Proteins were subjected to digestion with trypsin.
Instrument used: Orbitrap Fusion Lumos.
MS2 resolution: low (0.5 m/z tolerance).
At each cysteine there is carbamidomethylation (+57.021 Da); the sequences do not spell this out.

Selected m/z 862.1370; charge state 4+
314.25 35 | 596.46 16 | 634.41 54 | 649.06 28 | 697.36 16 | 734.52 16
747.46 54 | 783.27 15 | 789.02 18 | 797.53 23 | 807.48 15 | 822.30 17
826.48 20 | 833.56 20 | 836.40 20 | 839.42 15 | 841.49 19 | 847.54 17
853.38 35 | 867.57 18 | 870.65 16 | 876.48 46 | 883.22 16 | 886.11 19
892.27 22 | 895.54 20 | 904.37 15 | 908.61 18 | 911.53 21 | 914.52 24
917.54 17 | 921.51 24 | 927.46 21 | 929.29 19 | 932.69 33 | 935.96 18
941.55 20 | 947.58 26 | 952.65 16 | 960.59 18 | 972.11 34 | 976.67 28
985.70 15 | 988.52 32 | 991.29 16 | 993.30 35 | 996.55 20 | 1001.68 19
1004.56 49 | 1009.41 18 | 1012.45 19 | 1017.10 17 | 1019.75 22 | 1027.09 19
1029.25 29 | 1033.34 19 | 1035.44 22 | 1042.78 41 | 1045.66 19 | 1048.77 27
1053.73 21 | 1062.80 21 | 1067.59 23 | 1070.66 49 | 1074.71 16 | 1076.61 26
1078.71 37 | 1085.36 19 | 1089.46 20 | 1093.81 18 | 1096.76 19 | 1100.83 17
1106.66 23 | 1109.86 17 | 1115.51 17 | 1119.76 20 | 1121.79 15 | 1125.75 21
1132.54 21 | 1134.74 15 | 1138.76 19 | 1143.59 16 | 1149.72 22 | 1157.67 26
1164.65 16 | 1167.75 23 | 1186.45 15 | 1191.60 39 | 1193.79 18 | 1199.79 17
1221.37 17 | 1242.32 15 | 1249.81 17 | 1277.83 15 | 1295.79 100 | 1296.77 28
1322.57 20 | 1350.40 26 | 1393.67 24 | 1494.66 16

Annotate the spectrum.
634.41: y5 | 747.46: y6 | 876.48: y7 | 947.58: y8 | 1004.56: y9 | 1132.54: y10 | 976.67: y17++ | 1027.09: y18++ | 1062.80: y19++ | 314.25: b3 | 1076.61: b9 | 1191.60: b10 | 596.46: b10++ | 1322.57: b11 | 1393.67: b12 | 697.36: b12++ | 1494.66: b13 | 993.30: b17++ | 1042.78: b18++ | 1157.67: b20++ | 1350.40: b24++

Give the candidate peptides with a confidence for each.
LAEQAERYDDMATCMKAVTEQGAELSNEER
How sure: 99%